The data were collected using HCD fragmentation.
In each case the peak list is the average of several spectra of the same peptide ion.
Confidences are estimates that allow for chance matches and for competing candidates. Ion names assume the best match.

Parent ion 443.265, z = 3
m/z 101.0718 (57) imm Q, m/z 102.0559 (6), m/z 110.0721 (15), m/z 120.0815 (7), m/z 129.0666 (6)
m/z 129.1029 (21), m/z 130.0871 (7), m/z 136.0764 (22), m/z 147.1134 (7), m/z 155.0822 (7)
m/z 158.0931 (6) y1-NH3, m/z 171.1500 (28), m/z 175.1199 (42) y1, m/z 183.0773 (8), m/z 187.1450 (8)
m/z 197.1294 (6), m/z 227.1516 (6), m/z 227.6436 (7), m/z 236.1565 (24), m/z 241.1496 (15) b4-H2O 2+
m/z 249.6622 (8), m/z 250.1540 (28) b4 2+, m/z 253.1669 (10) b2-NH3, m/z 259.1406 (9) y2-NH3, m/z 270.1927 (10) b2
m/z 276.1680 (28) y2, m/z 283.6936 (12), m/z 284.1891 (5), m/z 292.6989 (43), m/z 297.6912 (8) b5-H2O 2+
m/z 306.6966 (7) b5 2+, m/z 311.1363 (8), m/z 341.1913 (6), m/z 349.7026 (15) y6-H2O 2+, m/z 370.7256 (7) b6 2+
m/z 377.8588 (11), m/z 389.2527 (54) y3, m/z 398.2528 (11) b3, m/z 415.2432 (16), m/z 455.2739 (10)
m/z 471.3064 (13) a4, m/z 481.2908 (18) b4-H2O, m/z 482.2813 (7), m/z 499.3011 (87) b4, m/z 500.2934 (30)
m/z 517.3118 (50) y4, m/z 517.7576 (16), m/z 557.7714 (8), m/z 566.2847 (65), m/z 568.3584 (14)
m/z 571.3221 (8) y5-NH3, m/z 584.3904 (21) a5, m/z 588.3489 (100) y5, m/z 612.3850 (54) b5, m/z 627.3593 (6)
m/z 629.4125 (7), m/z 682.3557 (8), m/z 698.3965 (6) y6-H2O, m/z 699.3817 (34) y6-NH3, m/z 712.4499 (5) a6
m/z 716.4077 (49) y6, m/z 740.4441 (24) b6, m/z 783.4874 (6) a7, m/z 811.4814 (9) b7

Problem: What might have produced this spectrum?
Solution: IRQTLQAQLTR [99%]

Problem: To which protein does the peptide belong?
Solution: Ubiquinone biosynthesis accessory factor UbiK (ubiK, Q46868), residues 33 to 43.

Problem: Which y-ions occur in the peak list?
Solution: y1, y2, y3, y4, y5 and y6.

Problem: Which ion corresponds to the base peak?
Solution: You are looking at y5 at m/z 588.3489, which corresponds to the last 5 residues (AQLTR), charge 1+.

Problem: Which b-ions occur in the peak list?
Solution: b2, b3, b4, b5, b6 and b7.